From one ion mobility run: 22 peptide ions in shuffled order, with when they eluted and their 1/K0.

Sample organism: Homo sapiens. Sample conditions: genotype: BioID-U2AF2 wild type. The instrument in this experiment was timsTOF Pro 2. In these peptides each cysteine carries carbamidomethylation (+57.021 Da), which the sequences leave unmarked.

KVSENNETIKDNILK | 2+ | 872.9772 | 38.4 min | 1.124
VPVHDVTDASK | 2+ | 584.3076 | 30.8 min | 0.933
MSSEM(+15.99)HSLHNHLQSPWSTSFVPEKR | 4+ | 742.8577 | 52.8 min | 1.031
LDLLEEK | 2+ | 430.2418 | 54.7 min | 0.819
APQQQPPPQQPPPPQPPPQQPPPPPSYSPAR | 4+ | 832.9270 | 56.1 min | 1.079
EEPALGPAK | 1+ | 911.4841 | 49.4 min | 1.176
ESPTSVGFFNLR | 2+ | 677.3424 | 75.0 min | 0.961
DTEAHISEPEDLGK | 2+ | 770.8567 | 44.7 min | 1.032
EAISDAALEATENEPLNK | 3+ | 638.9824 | 66.2 min | 0.953
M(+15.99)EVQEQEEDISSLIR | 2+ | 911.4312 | 68.6 min | 1.119
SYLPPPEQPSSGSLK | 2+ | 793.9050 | 53.2 min | 1.052
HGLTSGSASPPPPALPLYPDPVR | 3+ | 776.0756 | 72.5 min | 0.917
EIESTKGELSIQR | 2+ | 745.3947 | 40.3 min | 1.043
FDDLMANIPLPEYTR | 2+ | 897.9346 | 90.6 min | 1.124
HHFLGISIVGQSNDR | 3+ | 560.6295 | 56.4 min | 0.915
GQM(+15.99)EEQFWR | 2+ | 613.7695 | 49.1 min | 0.929
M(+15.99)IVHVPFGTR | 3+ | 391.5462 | 52.5 min | 0.778
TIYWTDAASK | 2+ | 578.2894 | 51.7 min | 0.932
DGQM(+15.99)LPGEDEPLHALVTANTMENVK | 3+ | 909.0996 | 78.5 min | 1.023
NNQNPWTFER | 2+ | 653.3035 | 55.2 min | 0.961
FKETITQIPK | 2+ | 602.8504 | 45.2 min | 0.945
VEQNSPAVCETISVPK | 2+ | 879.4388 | 56.6 min | 1.110